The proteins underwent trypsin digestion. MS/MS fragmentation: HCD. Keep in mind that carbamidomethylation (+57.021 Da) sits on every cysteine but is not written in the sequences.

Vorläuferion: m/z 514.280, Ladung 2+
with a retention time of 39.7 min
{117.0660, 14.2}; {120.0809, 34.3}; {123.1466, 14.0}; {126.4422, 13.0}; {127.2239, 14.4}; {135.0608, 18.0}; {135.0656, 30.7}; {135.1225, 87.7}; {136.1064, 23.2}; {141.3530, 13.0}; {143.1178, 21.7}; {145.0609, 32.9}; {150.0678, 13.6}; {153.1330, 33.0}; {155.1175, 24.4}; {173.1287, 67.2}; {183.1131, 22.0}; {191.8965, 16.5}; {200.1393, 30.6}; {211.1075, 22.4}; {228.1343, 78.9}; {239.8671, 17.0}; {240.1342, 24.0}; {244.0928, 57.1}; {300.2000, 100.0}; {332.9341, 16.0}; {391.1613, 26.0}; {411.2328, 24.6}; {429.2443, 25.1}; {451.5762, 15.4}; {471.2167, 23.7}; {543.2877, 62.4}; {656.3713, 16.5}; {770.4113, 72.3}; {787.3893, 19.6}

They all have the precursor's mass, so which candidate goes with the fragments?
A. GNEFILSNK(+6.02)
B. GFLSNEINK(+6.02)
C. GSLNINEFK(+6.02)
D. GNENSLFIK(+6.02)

It's C: GSLNINEFK(+6.02). b and y ion matches: 1 for A, 1 for B, 7 for C and 1 for D.

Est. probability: 99%
Annotation: y1 (153.1330) | y2 (300.2000) | y3 (429.2443) | y4 (543.2877) | y5 (656.3713) | y6 (770.4113) | b2 (145.0609) | y1-H2O (135.1225) | y1-NH3 (136.1064) | y3-H2O (411.2328) | b3-H2O (240.1342) | a2 (117.0660) | internal-LN-CO (200.1393) | internal-LN (228.1343) | internal-NE (244.0928) | internal-NEF (391.1613) | internal-NINE (471.2167) | imm F (120.0809)